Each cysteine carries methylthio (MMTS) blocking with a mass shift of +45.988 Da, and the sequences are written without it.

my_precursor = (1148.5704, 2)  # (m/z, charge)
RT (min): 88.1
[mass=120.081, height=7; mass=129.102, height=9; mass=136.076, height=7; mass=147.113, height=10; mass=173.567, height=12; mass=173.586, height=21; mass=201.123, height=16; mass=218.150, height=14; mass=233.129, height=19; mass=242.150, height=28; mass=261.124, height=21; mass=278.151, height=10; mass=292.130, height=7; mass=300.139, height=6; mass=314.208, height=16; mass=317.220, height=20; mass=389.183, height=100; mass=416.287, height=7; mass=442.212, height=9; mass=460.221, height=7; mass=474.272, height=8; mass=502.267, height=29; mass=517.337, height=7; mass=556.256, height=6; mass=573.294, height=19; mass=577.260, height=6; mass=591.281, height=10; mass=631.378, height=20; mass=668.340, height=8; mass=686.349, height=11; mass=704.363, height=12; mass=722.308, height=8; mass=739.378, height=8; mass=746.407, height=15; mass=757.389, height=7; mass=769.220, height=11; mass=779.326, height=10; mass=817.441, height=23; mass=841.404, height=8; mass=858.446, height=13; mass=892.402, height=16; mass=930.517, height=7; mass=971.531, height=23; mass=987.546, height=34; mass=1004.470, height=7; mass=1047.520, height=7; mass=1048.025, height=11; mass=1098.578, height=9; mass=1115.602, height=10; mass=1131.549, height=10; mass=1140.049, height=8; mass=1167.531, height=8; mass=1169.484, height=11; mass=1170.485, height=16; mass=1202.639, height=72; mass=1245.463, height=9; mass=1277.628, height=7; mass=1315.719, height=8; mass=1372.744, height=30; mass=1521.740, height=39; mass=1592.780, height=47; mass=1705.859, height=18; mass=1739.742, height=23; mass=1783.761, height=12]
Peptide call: TTPYQIACGISQGLADNTVVAK
Estimated probability: 99%
Modifications: only the fixed ones
Elemental formula: C98H162N26O33S2
Mass error: +1.0 ppm
Matched intensity: 67%
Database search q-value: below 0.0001
Source protein: Threonine--tRNA ligase 1, cytoplasmic (Tars1, Q9D0R2)
Precursor neutral mass: 2295.126 Da
Residues the ladder does not order: P3-Q5
Peak assignments:
* 129.102 = y1-H2O
* 136.076 = immonium Y
* 147.113 = y1
* 201.123 = y2-NH3
* 218.150 = y2
* 233.129 = int PY-CO
* 242.150 = int QI
* 261.124 = int PY
* 292.130 = int YQ
* 317.220 = y3
* 389.183 = int PYQ
* 416.287 = y4
* 502.267 = int PYQI
* 517.337 = y5
* 591.281 = b5
* 631.378 = y6
* 686.349 = b6-H2O
* 704.363 = b6
* 746.407 = y7
* 757.389 = b7-H2O
* 817.441 = y8
* 930.517 = y9
* 987.546 = y10
* 1047.520 = y20²⁺
* 1048.025 = y20²⁺ iso1
* 1098.578 = y11-NH3
* 1115.602 = y11
* 1140.049 = precursor-NH3²⁺
* 1202.639 = y12
* 1315.719 = y13
* 1372.744 = y14
* 1521.740 = y15
* 1592.780 = y16
* 1705.859 = y17

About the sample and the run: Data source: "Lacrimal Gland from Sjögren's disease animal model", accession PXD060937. The biological material was derived from Mus musculus. Conditions of this sample: material: lacrimal gland; strain: BALB/c; health: healthy control; time: 38 weeks of age; extract: urea lysate, S-Trap tryptic digest. Digestion was done with trypsin. Spectra were acquired by HCD fragmentation; the instrument was Orbitrap Fusion ETD.